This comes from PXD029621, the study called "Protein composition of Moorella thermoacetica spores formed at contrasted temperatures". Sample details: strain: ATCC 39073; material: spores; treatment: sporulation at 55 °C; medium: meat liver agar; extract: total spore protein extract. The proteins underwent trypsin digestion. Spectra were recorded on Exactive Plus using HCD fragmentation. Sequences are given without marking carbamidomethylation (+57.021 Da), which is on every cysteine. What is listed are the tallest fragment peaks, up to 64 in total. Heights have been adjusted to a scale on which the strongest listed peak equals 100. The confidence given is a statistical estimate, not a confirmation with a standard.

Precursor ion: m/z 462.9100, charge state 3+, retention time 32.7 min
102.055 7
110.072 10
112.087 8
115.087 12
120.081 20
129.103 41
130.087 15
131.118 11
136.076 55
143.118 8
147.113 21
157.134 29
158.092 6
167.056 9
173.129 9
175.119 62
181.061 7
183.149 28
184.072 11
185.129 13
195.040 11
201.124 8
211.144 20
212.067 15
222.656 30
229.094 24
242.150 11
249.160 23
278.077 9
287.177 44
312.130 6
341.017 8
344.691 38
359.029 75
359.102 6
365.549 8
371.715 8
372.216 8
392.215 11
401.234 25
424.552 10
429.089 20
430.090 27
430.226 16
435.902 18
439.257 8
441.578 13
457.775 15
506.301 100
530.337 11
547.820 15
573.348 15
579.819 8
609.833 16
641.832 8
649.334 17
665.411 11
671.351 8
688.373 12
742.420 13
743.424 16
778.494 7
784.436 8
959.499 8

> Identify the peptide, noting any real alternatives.
  NNM(ox)PILN(deam)EIRR: 99%

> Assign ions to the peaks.
y1 (175.119) | y3^2 (222.656) | y4 (573.348) | y4^2 (287.177) | y5 (688.373) | y5^2 (344.691) | y6^2 (401.234) | y7^2 (457.775) | y8^2 (506.301) | y9^2 (579.819) | b2 (229.094) | y1-17 (158.092) | y5-17 (671.351) | y6-17 (784.436) | y9-64^2 (547.820) | b2-17 (212.067) | b3-64 (312.130) | b3-17 (359.102) | prec-64^3 (441.578) | int. PILN(deam) (439.257) | immonium E (102.055) | immonium R-17 (112.087)

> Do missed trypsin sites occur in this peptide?
1 found, after R10.